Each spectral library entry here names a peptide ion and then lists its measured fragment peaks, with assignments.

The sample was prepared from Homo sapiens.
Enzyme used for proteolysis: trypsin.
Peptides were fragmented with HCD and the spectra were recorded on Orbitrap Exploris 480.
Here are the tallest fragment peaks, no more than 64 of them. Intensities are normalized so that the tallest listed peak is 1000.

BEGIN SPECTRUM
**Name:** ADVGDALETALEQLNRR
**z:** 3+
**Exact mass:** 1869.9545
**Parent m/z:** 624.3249
Mass, rel. int., Ion
1501.763, 73, 
1299.710, 89, 
1152.637, 188, 
1024.542, 451, 
960.477, 101, 
925.462, 266, 
924.960, 201, 
900.466, 70, y16++
895.499, 293, 
889.941, 357, 
889.442, 297, 
842.949, 180, y15++
815.906, 288, 
807.398, 120, 
806.898, 98, 
798.426, 84, y6-NH3+
793.417, 642, y14++
782.414, 294, 
764.907, 131, y13++
751.886, 279, 
751.387, 269, 
708.378, 94, 
707.393, 272, y12++
671.874, 104, y11++
653.372, 313, 
650.355, 217, 
615.330, 80, y10++
576.819, 114, 
550.813, 88, y9++
516.314, 208, 
440.215, 79, 
403.229, 190, 
327.130, 85, 
325.187, 191, 
304.161, 70, 
299.135, 136, 
277.119, 130, 
276.171, 77, 
273.119, 283, 
258.145, 78, a3+
258.108, 115, 
249.124, 133, 
228.469, 132, 
228.098, 81, 
219.113, 103, 
212.103, 118, 
202.082, 418, 
201.087, 104, 
191.118, 150, 
187.071, 101, b2+
186.087, 125, 
183.076, 346, 
175.119, 274, y1+
173.092, 377, 
171.112, 87, 
159.077, 77, a2+
158.092, 115, y1-NH3+
157.061, 84, 
155.081, 215, 
143.118, 375, 
141.066, 103, 
136.076, 140, 
129.102, 375, 
120.081, 1000, 
END SPECTRUM
Estimated confidence: confident